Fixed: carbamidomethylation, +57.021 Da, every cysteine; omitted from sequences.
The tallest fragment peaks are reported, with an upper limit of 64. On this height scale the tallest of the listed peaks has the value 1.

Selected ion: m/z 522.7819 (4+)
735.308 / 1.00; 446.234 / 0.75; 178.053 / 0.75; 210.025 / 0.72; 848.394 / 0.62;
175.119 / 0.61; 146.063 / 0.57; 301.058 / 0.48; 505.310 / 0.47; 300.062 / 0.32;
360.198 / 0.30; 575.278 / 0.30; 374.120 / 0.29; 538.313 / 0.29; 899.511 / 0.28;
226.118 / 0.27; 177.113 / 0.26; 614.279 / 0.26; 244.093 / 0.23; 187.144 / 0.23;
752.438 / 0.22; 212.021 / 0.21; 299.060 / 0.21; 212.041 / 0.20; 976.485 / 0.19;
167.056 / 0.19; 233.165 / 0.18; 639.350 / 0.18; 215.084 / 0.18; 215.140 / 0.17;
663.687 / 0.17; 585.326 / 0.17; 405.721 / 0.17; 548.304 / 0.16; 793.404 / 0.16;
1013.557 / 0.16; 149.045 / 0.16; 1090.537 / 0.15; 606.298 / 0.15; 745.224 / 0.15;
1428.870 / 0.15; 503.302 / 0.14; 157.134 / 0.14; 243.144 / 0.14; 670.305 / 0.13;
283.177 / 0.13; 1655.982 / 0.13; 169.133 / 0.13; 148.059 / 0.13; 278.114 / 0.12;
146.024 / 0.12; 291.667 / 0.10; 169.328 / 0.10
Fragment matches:
- y1, 175.12
- y4, 446.23
- y5, 575.28
- y6, 735.31
- y7, 848.39
- y8, 976.49
- y9, 1090.54
- y17^3, 663.69
- b5, 538.31
- b14^3, 548.30
- a2, 169.13
- a3, 283.18
Likeliest peptide: VPNRAVTLFNKLCEPSSR
Probability: 99%
Theoretical neutral mass: 2087.0946 Da | Precursor error: +1.9 ppm | Bonds covered: 9 of 17 | Source protein: Uncharacterized protein (LtaPh_0200400, A0A640K8F8) | Residues: 590-607 | Taxon: Leishmania tarentolae | Neutral mass: 2087.098 Da | Residues the ladder does not order: P2-A5, V6-F9, P15-S17

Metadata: Species in the dataset: Leishmania tarentolae and Trypanosoma cruzi cruzi. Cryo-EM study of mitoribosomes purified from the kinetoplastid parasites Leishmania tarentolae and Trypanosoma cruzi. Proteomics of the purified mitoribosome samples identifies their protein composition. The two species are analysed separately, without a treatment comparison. Proteins precipitated in cold ammonium acetate/methanol, digested with trypsin, analysed by nanoLC-MS/MS on a Q Exactive Plus with EASY-nanoLC 1000, label-free. Enzymatic digestion was performed using trypsin. Frag. method: HCD.